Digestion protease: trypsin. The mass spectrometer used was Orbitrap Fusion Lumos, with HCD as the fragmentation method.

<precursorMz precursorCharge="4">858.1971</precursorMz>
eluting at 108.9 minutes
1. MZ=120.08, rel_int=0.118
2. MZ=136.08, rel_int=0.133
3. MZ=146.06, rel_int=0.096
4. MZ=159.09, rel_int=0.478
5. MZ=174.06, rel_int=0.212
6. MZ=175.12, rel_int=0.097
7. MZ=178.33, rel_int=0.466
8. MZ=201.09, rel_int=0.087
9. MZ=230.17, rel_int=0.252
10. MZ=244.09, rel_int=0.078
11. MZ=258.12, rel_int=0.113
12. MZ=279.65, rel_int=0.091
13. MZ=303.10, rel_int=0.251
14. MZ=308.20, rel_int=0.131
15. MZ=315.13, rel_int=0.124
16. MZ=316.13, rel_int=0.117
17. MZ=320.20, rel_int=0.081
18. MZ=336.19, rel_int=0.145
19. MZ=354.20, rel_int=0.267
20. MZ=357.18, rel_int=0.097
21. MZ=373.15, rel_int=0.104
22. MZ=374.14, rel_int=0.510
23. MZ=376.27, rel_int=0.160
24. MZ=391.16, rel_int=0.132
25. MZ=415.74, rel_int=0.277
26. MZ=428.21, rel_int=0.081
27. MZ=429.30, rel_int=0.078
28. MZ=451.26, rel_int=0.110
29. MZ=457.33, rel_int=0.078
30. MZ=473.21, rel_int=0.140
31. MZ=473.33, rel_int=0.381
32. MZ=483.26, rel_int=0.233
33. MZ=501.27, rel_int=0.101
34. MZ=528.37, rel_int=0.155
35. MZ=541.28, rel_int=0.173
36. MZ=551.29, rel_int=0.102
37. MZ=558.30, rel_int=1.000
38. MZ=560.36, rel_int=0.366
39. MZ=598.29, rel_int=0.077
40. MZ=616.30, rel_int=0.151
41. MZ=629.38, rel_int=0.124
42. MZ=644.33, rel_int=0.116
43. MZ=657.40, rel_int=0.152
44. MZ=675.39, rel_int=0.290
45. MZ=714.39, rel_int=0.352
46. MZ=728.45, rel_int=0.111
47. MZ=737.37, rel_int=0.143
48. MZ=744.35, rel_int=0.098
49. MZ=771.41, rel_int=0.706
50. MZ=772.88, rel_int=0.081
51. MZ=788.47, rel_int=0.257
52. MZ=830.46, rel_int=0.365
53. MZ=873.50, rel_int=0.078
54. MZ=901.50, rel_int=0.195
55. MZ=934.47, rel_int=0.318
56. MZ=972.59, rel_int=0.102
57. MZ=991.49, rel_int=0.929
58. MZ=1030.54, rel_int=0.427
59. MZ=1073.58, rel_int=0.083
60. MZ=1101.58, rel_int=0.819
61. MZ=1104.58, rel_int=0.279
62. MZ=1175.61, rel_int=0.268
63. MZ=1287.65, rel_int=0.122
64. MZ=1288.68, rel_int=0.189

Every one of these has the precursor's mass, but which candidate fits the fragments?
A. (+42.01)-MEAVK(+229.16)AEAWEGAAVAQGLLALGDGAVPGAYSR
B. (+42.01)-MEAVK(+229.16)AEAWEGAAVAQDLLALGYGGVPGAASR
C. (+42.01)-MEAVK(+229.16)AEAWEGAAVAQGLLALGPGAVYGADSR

B
b and y ions matched in the spectrum: 16 for A, 24 for B and 16 for C.

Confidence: 0.99
Assignments:
175.12 y1
558.30 y6
279.65 y6^2
714.39 y8
771.41 y9
934.47 y10
991.49 y11
1104.58 y12
1175.61 y13
174.06 b1
303.10 b2
374.14 b3
473.21 b4
830.46 b5
415.74 b5^2
901.50 b6
451.26 b6^2
1030.54 b7
1101.58 b8
551.29 b8^2
1287.65 b9
644.33 b9^2
737.37 b11^2
772.88 b12^2
541.28 y6-NH3
146.06 a1
1073.58 a8
201.09 internal EA
244.09 internal QD
258.12 internal AW
315.13 internal AQD
316.13 internal WE
357.18 internal QDL
373.15 internal WEG
428.21 internal AQDL
429.30 internal K(+229.16)A
457.33 internal VK(+229.16)
528.37 internal AVK(+229.16)
629.38 internal K(+229.16)AEA
136.08 imm Y
159.09 imm W
230.17 whole tag